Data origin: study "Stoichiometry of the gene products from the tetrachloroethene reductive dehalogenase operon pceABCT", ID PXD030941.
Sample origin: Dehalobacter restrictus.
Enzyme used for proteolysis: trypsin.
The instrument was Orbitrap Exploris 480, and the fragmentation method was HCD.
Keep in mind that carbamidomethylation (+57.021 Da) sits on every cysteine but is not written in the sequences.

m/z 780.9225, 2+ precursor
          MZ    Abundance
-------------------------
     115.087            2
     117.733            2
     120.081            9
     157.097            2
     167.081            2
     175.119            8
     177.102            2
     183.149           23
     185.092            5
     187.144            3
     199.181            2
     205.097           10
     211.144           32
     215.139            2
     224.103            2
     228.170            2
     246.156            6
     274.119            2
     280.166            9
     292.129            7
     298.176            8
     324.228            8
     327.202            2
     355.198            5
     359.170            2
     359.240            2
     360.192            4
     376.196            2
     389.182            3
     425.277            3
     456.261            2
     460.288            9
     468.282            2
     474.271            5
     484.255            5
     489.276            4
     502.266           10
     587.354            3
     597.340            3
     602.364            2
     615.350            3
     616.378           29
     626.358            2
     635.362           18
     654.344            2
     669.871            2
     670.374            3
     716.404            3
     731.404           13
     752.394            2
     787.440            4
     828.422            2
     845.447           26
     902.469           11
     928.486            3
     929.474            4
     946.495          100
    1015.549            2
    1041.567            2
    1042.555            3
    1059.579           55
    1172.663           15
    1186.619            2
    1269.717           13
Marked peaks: 175.119 y1+ +R; 246.156 y2+ +A; 359.240 y3+ +I; 460.288 y4+ +T; 616.378 y6+ +GV; 731.404 y7+ +D; 845.447 y8+ +N; 946.495 y9+ +T; 1059.579 y10+ +I; 1172.663 y11+ +L; 1269.717 y12+ +P; 635.362 y12++; 205.097 b2+ +FG; 292.129 b3+ +S; 389.182 b4+ +P; 502.266 b5+ +L; 615.350 b6+ +I; 716.404 b7+ +T; 828.422 y8-NH3+; 928.486 y9-H2O+; 929.474 y9-NH3+; 1041.567 y10-H2O+; 1042.555 y10-NH3+; 626.358 y12-H2O++; 669.871 y13-H2O++; 274.119 b3-H2O+; 484.255 b5-H2O+; 597.340 b6-H2O+; 177.102 a2+; 474.271 a5+; 587.354 a6+; 157.097 GV internal; 167.081 SP-H2O internal; 183.149 PL-CO internal; 185.092 SP internal; 211.144 PL internal; 280.166 SPL-H2O internal; 298.176 SPL internal; 324.228 PLI internal; 355.198 GSPL internal; 425.277 PLIT internal; 654.344 PLITND internal; 120.081 immonium F; 670.374 y13-H2O++ isotope
Candidate sequences:
  FGSPLITNDGVTIAR [0.99]
Mods: none | Formula: C69H113N19O22 | Theoretical neutral mass: 1559.8308 Da | Precursor mass error: -0.2 ppm | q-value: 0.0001 | Organism: Dehalobacter restrictus | Precursor neutral mass: 1559.830 Da | Order not fixed by the main ion series: F1-G2, G10-V11
Likely co-fragmented peptide: TLGIHTELTSTGGGLDANILNSR (3+, m/z 780.74): 215.139 b2+; 376.196 y3+; 489.276 y4+; 602.364 y5+; 752.394 b7+; 787.440 y7+; 902.469 y8+; 1015.549 y9+; 1186.619 y12+